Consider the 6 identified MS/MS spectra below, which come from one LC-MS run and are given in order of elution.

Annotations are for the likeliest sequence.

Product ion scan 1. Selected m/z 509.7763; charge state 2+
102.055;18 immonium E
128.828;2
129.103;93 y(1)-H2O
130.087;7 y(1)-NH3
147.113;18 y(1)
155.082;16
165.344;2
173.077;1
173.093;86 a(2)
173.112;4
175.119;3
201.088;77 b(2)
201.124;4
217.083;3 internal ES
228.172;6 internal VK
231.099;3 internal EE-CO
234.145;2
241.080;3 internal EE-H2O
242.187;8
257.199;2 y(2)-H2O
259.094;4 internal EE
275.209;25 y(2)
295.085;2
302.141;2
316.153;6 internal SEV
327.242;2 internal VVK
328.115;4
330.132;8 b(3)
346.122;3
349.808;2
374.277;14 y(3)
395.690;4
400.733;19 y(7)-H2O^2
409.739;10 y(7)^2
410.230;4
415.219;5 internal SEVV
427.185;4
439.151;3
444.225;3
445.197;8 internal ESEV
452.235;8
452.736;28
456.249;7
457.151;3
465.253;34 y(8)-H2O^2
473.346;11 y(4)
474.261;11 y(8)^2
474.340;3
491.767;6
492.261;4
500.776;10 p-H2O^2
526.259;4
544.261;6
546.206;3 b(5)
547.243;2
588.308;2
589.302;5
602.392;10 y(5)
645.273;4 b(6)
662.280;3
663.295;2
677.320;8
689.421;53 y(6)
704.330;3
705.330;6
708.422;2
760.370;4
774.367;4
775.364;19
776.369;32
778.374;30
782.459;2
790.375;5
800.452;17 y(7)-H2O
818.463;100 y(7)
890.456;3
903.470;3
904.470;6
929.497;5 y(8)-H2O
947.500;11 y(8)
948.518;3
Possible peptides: {"AEESEVVKK": "confident, 99%"}

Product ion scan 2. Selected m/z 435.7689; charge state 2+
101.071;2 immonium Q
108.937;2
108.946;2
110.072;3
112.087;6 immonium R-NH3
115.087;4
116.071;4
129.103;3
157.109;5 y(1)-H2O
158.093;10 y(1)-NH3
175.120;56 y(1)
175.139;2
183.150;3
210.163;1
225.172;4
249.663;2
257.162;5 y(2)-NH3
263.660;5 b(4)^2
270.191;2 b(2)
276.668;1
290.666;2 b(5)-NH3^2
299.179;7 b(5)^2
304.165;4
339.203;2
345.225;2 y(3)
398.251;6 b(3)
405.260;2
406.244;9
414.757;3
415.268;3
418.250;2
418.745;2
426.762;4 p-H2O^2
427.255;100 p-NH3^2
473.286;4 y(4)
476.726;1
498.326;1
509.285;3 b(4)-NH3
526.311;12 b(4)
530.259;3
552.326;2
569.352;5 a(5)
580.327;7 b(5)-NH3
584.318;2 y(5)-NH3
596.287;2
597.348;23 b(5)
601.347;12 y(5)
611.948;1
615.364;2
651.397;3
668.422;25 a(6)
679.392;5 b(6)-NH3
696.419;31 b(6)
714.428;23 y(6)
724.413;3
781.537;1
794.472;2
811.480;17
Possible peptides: {"RLQQAVR": "confident, 99%"}

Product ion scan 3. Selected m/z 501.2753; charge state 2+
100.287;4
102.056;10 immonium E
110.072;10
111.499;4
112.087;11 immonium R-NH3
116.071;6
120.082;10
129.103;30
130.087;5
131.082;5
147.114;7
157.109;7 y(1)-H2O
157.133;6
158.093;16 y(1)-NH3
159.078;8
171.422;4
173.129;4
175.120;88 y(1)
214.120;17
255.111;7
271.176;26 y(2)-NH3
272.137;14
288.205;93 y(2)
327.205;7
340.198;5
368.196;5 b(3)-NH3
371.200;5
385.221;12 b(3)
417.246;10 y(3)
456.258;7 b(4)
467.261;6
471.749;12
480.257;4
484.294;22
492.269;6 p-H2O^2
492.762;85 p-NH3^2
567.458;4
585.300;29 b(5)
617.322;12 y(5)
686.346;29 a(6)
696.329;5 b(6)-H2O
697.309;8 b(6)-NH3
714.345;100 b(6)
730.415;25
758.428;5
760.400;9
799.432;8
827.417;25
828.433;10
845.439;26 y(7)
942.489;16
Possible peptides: {"REVAEEIR": "confident, 99%"}

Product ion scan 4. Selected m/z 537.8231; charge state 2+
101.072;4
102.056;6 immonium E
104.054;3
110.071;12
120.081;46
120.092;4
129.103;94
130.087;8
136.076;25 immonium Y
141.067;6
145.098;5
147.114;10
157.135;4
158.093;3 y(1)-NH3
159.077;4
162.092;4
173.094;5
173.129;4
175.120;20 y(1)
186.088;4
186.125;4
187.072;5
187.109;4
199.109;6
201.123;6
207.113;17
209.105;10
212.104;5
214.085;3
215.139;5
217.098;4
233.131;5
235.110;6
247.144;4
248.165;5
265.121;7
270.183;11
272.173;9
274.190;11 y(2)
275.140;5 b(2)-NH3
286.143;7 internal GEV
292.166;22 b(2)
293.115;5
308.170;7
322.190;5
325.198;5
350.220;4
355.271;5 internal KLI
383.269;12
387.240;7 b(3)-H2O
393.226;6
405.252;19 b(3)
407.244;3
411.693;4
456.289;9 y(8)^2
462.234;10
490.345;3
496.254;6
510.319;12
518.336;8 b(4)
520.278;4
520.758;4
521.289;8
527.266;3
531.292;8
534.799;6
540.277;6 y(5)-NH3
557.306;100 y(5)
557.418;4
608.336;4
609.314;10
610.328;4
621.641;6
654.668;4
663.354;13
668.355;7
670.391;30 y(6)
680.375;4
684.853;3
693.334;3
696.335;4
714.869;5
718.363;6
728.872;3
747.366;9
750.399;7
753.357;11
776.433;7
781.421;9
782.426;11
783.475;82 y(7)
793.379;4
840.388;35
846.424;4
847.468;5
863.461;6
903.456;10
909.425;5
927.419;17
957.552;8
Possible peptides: {"YKLIPGEVR": "confident, 99%"}
Probably mixed in: FSSGSFTEGR, charge 2, m/z 537.75; its peaks: b(2) 235.110, y(4) 462.234, y(6) 696.335, y(7) 753.357, y(8) 840.388, y(9) 927.419

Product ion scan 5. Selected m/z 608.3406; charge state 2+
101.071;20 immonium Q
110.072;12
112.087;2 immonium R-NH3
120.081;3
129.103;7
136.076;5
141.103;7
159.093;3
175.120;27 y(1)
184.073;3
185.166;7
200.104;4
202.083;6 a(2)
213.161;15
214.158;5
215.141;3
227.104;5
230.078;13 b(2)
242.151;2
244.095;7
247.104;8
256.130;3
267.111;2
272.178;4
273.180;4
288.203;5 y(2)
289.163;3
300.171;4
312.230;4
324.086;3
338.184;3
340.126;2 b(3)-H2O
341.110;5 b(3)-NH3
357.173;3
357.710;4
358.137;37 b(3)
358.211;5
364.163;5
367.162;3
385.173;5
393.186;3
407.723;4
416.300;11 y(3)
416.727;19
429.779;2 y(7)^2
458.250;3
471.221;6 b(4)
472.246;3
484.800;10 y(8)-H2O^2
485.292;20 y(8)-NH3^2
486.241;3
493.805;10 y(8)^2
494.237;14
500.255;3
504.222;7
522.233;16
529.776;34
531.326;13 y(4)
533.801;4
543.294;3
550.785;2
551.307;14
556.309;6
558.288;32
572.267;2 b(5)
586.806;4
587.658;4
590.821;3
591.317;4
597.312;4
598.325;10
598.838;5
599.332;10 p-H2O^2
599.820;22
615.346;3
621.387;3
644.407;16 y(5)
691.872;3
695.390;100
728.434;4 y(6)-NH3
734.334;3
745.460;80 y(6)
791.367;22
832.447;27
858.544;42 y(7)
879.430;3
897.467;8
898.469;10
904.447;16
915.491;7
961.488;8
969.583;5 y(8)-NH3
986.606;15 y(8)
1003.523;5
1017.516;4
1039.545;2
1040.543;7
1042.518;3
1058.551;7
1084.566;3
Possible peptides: {"NDQITLDKIR": "confident, 99%"}

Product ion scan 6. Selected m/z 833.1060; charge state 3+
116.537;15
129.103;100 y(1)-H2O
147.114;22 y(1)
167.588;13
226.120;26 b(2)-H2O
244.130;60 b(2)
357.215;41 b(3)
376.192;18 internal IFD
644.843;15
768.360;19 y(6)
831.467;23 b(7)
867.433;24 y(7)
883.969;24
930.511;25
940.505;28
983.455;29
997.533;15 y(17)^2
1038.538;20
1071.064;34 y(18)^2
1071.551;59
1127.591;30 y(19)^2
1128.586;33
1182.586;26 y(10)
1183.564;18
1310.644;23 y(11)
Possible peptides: {"DKIFDLVVEKQSIDVMDDFLK": "fairly confident, 90%"}

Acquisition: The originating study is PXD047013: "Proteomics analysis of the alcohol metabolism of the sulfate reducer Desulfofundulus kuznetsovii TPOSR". Sample species: Desulfofundulus sp. TPOSR. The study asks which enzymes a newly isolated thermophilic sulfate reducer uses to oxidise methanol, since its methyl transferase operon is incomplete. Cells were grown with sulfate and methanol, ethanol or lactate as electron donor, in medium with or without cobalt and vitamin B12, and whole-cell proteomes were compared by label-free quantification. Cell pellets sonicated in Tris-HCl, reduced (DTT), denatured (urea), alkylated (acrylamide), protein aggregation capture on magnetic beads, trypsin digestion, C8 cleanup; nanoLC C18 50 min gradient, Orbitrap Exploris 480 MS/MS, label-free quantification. Conditions of this sample: strain: TPOSR (DSM 110707); genome: GCF_011393055.1; material: cells; treatment: lactate (20 mM) as electron donor; time: mid-exponential phase. enzyme=trypsin. Instrument: Orbitrap Exploris 480, HCD.